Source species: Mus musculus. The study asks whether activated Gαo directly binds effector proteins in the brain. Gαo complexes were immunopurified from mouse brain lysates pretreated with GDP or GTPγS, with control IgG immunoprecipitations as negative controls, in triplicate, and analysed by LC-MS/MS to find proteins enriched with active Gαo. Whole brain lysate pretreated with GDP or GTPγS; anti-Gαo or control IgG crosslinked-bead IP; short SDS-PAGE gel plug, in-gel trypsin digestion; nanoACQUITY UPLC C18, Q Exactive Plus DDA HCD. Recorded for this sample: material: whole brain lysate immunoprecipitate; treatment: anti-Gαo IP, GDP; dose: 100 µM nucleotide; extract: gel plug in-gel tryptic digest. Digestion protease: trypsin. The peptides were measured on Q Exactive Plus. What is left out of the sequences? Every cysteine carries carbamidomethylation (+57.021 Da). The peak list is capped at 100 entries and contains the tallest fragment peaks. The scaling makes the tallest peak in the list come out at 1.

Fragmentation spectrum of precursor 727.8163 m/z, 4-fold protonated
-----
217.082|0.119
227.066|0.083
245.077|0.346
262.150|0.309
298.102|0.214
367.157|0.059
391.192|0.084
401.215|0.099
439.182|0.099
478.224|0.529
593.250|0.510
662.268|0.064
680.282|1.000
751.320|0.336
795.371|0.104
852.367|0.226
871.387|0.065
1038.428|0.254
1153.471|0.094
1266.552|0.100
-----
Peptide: EDAPPEDKESESEAKLDGETASDSESR
ID confidence: good
Molecular formula: C115H182N32O56
Monoisotopic mass: 2907.2377 Da
Mass error: -0.6 ppm
Explained intensity: 92%
Bond coverage: 10 of 26
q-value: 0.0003
Order not fixed by the main ion series: E1-D2, A3-K15, L16-D17, G18-E19, S26-R27
Labelled peaks:
y2 262.150
y3 391.192
y4 478.224
y5 593.250
y6 680.282
y7 751.320
y8 852.367
y10 1038.428
y12 1266.552
b2 245.077
y6-H2O 662.268
y7-H2O^2+ 367.157
b2-H2O 227.066
b3-H2O 298.102
a2 217.082
internal PPED 439.182